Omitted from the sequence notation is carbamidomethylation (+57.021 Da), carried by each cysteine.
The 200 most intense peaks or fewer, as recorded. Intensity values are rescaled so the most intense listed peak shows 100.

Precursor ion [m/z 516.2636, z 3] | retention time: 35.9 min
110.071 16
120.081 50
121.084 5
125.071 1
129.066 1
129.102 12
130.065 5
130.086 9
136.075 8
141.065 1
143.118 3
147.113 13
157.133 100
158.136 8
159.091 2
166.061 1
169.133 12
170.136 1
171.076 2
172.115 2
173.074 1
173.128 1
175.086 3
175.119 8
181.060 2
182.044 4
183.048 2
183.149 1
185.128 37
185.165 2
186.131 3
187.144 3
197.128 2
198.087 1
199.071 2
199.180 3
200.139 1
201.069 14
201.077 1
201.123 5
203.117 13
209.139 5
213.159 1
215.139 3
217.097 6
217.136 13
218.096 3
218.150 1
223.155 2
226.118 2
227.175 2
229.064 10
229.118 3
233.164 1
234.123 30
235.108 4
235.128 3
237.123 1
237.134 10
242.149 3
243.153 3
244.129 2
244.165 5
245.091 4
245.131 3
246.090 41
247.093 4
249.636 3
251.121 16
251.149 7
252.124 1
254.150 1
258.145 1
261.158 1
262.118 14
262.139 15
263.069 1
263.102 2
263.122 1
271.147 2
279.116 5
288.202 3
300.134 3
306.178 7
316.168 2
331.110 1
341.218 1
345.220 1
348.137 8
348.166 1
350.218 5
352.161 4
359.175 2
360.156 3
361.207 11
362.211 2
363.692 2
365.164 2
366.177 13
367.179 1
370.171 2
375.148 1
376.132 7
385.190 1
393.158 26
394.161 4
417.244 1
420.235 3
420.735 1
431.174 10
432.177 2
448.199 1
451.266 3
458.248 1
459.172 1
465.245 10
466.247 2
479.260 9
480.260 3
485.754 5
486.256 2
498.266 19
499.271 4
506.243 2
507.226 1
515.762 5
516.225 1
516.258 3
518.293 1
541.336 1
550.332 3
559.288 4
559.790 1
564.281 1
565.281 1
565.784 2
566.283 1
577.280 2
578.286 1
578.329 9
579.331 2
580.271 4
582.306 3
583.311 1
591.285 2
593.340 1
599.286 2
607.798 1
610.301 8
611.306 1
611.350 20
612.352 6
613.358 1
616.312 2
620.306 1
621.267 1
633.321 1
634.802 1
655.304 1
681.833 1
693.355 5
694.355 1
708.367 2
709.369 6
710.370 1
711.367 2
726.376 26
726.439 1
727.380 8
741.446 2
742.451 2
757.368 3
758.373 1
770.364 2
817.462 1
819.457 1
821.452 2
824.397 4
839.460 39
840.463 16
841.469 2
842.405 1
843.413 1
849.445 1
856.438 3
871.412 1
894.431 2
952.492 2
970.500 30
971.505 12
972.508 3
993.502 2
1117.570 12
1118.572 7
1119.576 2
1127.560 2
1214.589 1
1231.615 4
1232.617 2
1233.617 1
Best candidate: ALMNFMLDLHVDK, probability 99%
Modifications: none
Chemical formula: C69H111N17O19S2
Error: +0.4 ppm
Backbone bonds with an ion: 11 of 12
Peak identities:
| m/z | ion |
|---|---|
| 110.071 | immonium H |
| 120.081 | immonium F |
| 121.084 | immonium F isotope |
| 129.102 | y1-H2O |
| 130.086 | y1-NH3 |
| 147.113 | y1 |
| 157.133 | a2 |
| 158.136 | a2 isotope |
| 185.128 | b2 |
| 186.131 | b2 isotope |
| 201.123 | int LD-CO |
| 209.139 | int HV-CO |
| 217.136 | int LM-CO |
| 218.096 | int MN-CO |
| 223.155 | int LH-CO |
| 229.118 | int LD |
| 234.123 | int NF-CO |
| 235.128 | int NF-CO isotope |
| 237.134 | int HV |
| 244.129 | y2-H2O |
| 245.131 | int LM |
| 246.090 | int MN |
| 247.093 | int MN isotope |
| 249.636 | y4^2+ |
| 251.121 | int FM-CO |
| 251.149 | int LH |
| 252.124 | int FM-CO isotope |
| 262.118 | int NF |
| 262.139 | y2 |
| 279.116 | int FM |
| 306.178 | y5^2+ |
| 316.168 | b3 |
| 350.218 | int LHV |
| 352.161 | int HVD |
| 359.175 | int LMN |
| 360.156 | int MLD |
| 361.207 | y3 |
| 362.211 | y3 isotope |
| 363.692 | y6^2+ |
| 366.177 | int DLH |
| 367.179 | int DLH isotope |
| 393.158 | int MNF |
| 394.161 | int MNF isotope |
| 420.235 | y7^2+ |
| 420.735 | y7^2+ isotope |
| 465.245 | int DLHV |
| 466.247 | int DLHV isotope |
| 479.260 | int LDLH |
| 480.260 | int LDLH isotope |
| 485.754 | y8^2+ |
| 486.256 | y8^2+ isotope |
| 498.266 | y4 |
| 499.271 | y4 isotope |
| 506.243 | int LMNF |
| 507.226 | int FMLD |
| 559.288 | y9^2+ |
| 559.790 | y9^2+ isotope |
| 577.280 | b5 |
| 578.286 | b5 isotope |
| 593.340 | y5-H2O |
| 607.798 | y10-NH3^2+ |
| 611.350 | y5 |
| 612.352 | y5 isotope |
| 613.358 | y5 2nd isotope |
| 616.312 | y10^2+ |
| 681.833 | y11^2+ |
| 708.367 | y6-H2O |
| 726.376 | y6 |
| 727.380 | y6 isotope |
| 821.452 | y7-H2O |
| 839.460 | y7 |
| 840.463 | y7 isotope |
| 841.469 | y7 2nd isotope |
| 952.492 | y8-H2O |
| 970.500 | y8 |
| 971.505 | y8 isotope |
| 972.508 | y8 2nd isotope |
| 1117.570 | y9 |
| 1118.572 | y9 isotope |
| 1119.576 | y9 2nd isotope |
| 1214.589 | y10-NH3 |
| 1231.615 | y10 |
| 1232.617 | y10 isotope |
| 1233.617 | y10 2nd isotope |

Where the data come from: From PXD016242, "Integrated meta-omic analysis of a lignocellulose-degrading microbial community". Conditions of this sample: organism: SEM1b microbial consortium (Ruminiclostridium thermocellum, Coprothermobacter proteolyticus, Methanothermobacter thermautotrophicus and others); material: cells from culture; medium: spruce cellulose medium; time: 18 h. Enzymatic digestion was performed using trypsin. Run on Q Exactive, fragmented with HCD.